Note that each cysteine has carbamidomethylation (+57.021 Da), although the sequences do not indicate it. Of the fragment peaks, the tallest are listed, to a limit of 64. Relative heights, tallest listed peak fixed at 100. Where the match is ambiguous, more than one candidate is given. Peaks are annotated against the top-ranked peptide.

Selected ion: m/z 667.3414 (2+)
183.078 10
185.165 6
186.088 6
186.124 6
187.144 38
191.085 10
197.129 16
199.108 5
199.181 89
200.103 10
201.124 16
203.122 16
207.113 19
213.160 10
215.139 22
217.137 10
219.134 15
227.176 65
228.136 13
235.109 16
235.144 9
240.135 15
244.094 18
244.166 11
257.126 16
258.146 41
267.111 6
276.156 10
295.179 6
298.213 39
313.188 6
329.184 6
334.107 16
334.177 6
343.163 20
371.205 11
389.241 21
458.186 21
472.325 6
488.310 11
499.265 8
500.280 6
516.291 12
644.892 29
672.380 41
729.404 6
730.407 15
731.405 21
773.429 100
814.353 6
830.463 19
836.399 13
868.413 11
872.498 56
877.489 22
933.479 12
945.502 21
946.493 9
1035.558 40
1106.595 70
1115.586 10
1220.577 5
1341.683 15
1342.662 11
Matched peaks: 276.156 (y2 +EK), 389.241 (y3 +I), 488.310 (y4 +V), 731.405 (y6 +NE), 830.463 (y7 +V), 945.502 (y8 +D), 1220.577 (y11 +GSM), 258.146 (b3 +LGS), 240.135 (b3-H2O)
Ranked matches:
#1 LGSMDVNEVIEK [90%]
Elemental formula: C56H96N14O21S
Error: +6.5 ppm
Explained intensity: 13%
Backbone bonds with an ion: 8 of 11
Observed mass: 1332.668 Da
Order not shown by the fragments: G2-S3, N7-E8, E11-K12

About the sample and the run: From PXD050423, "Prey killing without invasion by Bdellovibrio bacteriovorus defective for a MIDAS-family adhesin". Sample conditions: organism: Escherichia coli prey with Bdellovibrio bacteriovorus predator; strain: B. bacteriovorus HD100 Δbd0875 on E. coli S17-1; material: empty bdelloplasts enriched by Percoll gradient; genotype: predator deletion of bd0875 (MIDAS adhesin). Digestion: trypsin. Instrument: Q Exactive (fragmentation by HCD).